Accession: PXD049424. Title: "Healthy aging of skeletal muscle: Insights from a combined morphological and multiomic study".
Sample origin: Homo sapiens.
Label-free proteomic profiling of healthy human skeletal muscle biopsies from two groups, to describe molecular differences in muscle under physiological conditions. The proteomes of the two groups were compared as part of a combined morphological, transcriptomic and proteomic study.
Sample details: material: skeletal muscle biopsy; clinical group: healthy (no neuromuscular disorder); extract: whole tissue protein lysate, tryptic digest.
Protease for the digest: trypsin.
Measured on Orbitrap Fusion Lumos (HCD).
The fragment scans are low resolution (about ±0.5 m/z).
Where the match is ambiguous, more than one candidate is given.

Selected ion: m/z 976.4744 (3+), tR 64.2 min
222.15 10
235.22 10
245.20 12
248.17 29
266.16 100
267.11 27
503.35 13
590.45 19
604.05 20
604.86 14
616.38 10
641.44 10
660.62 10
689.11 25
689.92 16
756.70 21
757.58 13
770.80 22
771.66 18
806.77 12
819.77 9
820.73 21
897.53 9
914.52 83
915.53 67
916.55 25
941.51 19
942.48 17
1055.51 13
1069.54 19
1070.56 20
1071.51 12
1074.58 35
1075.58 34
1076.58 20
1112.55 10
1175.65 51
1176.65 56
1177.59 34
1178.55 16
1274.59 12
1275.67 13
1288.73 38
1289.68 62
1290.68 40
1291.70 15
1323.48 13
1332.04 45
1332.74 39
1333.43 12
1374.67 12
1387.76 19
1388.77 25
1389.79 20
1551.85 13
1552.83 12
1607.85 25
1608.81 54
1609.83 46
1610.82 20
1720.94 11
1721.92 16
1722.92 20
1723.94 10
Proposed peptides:
#1 AGHPFMWN(+0.98)QHLGYVLTC(+57.02)PSNLGTGLR 60%
#2 AGHPFMWNQ(+0.98)HLGYVLTC(+57.02)PSNLGTGLR 20%
#3 AGHPFMWNQHLGYVLTC(+57.02)PSN(+0.98)LGTGLR 15%
Protein match: Creatine kinase M-type (CKM, P06732) | Organism: Homo sapiens | Observed mass: 2926.401 Da
Labelled peaks under the best match:
  503.35 y5
  616.38 y6 +L
  914.52 y9 +PSN
  1074.58 y10 +C(+57.02)
  1175.65 y11 +T
  1288.73 y12 +L
  1387.76 y13 +V
  1607.85 y15 +GY
  1720.94 y16 +L
  806.77 y21 3+
  1332.04 y23 2+ +PF
  266.16 b3 +AGH
  641.44 b6 +PFM
  1070.56 b9 +WN(+0.98)Q
  770.80 b13 2+
  820.73 b14 2+ +V
  897.53 y9-NH3
  248.17 b3-H2O
  1071.51 b9 isotope